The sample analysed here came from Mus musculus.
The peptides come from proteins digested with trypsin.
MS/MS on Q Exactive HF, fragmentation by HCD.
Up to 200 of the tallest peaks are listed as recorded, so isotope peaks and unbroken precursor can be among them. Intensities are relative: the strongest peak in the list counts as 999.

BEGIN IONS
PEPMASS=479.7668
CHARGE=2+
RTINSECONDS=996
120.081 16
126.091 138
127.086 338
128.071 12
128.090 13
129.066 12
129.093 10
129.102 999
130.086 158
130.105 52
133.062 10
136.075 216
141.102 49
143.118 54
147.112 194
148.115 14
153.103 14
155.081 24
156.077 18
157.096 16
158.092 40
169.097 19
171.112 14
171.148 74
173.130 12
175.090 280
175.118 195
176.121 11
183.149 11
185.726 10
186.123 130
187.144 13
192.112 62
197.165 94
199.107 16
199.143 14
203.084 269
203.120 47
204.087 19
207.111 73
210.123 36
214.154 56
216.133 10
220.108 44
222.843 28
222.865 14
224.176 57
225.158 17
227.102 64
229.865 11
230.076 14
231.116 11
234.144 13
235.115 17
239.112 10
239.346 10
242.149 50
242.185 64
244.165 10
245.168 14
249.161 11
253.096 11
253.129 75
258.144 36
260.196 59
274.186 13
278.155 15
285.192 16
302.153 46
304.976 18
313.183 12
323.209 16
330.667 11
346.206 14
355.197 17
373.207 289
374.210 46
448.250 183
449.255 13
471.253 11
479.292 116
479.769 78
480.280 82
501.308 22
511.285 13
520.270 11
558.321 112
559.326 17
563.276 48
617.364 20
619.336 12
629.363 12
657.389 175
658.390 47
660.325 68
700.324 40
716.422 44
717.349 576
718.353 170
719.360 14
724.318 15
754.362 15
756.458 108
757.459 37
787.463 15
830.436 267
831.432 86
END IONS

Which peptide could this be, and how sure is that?
KLGPDSSVR
Match confidence: 99%

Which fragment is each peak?
m/z 717.349: y7
m/z 830.436: y8
m/z 175.118: y1
m/z 448.250: y4
m/z 718.353: y7 iso1
m/z 831.432: y8 iso1
m/z 479.769: precursor^2
m/z 660.325: y6
m/z 242.185: b2
m/z 224.176: b2-18
m/z 563.276: y5
m/z 700.324: y7-17
m/z 158.092: y1-17
m/z 225.158: b2-17
m/z 719.360: y7 iso2
m/z 449.255: y4 iso1
m/z 274.186: y2
m/z 511.285: b5
m/z 471.253: precursor-17^2
m/z 330.667: y6^2
m/z 176.121: y1 iso1

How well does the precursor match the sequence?
The theoretical value, m/z 479.7694, yields a relative error of -5.5 ppm.

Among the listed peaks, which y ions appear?
y1, y2, y4, y5, y6, y7 and y8.